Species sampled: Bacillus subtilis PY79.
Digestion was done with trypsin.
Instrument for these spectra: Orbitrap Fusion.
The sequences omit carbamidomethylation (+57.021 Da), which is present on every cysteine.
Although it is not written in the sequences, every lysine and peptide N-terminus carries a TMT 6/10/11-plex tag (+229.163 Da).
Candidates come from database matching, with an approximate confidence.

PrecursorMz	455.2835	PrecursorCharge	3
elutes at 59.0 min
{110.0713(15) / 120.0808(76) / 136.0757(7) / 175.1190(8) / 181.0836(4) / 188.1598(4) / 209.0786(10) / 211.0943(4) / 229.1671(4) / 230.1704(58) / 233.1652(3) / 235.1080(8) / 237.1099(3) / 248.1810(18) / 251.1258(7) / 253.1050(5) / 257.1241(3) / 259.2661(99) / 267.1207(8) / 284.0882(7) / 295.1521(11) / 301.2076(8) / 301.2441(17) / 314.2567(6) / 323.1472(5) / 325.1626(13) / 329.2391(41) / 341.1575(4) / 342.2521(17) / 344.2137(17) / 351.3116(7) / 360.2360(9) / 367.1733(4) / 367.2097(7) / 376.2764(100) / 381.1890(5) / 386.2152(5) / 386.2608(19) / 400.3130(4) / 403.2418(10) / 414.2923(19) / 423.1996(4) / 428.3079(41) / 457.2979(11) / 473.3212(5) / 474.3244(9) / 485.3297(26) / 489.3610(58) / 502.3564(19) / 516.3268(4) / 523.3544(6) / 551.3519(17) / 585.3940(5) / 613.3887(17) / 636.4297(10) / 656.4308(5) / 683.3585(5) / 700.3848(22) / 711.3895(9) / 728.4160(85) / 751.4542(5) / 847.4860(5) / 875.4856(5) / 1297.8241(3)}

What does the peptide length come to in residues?
The peptide has 8 residues.

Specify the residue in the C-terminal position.
K, lysine.

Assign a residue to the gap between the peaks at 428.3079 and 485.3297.
Peak-to-peak difference 57.0218; matches glycine (G), residue mass 57.0215.

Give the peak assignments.
376.2764 is y1 +K, 489.3610 is y2 +I, 636.4297 is y3 +F, 751.4542 is y4 +D, 329.2391 is b1 +V, 428.3079 is b2 +V, 485.3297 is b3 +G, 613.3887 is b4 +Q, 728.4160 is b5 +D, 875.4856 is b6 +F, 711.3895 is b5-NH3, 301.2441 is a1, 400.3130 is a2, 585.3940 is a4, 847.4860 is a6, 120.0808 is imm. F, 230.1704 is tag ion

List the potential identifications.
VVGQDFIK, 0.99

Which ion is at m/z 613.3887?
m/z 613.3887: b4, the first 4 residues (VVGQ), charge 1+.

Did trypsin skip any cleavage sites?
Count: 0.

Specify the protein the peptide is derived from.
Uracil permease (pyrP, P39766), residues 263 to 270.

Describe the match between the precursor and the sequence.
Theory gives m/z 455.2832; the error is then +0.7 ppm.